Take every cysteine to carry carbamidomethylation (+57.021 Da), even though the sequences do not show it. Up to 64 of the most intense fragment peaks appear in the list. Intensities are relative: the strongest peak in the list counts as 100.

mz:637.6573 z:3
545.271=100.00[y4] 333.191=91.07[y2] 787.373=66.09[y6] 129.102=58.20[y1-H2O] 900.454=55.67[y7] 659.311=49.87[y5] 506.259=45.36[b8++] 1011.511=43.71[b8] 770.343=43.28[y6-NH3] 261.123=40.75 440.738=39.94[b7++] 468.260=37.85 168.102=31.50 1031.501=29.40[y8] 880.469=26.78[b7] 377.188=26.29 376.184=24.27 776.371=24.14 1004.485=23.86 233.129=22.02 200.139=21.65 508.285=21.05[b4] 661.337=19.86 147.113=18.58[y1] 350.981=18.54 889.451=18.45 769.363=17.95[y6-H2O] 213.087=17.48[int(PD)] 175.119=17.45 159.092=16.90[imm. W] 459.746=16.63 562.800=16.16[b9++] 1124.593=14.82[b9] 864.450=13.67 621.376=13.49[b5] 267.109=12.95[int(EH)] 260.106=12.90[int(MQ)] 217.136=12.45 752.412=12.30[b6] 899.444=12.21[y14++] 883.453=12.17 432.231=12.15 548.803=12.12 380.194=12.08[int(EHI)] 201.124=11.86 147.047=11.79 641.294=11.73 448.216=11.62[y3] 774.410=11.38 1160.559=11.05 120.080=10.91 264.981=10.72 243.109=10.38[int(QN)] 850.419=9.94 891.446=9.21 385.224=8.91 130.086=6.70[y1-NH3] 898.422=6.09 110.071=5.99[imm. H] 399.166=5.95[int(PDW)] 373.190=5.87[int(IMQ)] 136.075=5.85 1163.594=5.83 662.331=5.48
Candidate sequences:
* IKEHIMQMLQNPDWK (confidence 0.99)
Mass error: -2.2 ppm; Explained intensity: 63%; Cleavages seen: 12 of 14; Source protein: Importin-5 (IPO5, O00410); Protein's organism: Homo sapiens; Neutral mass: 1909.950 Da

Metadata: This sample is of Homo sapiens origin. Dissociation method: HCD.